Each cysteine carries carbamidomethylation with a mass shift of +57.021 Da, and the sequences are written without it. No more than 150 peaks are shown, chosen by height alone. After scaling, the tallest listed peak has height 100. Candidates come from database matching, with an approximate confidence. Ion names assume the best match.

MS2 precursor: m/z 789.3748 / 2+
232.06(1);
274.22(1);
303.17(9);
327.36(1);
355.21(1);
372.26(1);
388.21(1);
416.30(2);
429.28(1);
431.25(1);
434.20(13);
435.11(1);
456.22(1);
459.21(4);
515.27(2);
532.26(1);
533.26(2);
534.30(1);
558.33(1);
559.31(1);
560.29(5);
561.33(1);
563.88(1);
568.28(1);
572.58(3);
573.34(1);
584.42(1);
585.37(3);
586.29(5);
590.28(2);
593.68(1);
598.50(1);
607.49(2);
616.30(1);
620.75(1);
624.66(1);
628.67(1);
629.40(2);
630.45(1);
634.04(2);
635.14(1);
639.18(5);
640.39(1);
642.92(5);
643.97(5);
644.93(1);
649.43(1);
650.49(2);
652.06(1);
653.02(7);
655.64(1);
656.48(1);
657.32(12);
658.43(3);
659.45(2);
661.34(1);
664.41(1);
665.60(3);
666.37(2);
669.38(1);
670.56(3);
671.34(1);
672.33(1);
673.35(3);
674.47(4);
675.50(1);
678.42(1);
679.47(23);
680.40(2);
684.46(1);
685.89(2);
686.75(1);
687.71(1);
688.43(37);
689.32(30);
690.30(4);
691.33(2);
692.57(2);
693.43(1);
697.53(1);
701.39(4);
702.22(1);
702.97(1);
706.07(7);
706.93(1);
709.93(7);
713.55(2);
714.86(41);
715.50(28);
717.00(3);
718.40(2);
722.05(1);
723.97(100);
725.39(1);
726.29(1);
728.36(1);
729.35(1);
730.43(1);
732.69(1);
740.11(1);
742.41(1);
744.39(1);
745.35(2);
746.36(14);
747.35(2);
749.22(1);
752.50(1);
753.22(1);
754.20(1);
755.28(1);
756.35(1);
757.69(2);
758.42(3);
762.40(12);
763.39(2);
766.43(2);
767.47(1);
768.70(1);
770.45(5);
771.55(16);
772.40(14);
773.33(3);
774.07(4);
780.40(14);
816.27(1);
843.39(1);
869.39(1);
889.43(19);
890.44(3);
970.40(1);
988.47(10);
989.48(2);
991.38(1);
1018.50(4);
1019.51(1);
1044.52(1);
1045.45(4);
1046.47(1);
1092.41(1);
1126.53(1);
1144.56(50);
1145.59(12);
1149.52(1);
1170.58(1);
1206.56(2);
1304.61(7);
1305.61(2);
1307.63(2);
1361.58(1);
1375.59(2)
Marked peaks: y4 at 434.20 | y4 iso1 at 435.11 | y5-18 at 515.27 | y5 at 533.26 | y5 iso1 at 534.30 | b5 at 560.29 | b5 iso1 at 561.33 | y6 at 590.28 | y7-18 at 673.35 | b13-18^2 at 679.47 | b13^2 at 688.43 | b14-18^2 at 714.86 | b14^2 at 723.97 | a7 at 762.40 | y8-18 at 770.45 | precursor-18^2 at 780.40 | y9 at 889.43 | y9 iso1 at 890.44 | b9 at 988.47 | b9 iso1 at 989.48 | y10 at 1018.50 | y10 iso1 at 1019.51 | b10 at 1045.45 | b10 iso1 at 1046.47 | b11 at 1144.56 | b11 iso1 at 1145.59 | b12 at 1304.61 | b12 iso1 at 1305.61
Sequence: RNTGMETPTGVCAAL [0.99]
Chemical formula: C63H108N20O23S2
Calculated mass: 1576.7338 Da
Cleavages seen: 8 of 14
Protein: Monocyte differentiation antigen CD14 (CD14, P08571)
Observed mass: 1576.735 Da
Residues whose order the peaks leave open: R1-M5, T7-T9

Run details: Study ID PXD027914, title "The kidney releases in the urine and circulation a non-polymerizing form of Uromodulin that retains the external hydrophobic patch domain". Biological source: Homo sapiens. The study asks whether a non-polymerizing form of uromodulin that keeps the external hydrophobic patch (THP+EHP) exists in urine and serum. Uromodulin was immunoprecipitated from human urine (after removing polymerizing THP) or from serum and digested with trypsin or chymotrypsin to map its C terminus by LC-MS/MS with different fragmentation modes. The protein sample was treated with chymotrypsin for digestion. The data were collected using CID fragmentation. Expect fragment mass errors of up to 0.5 m/z.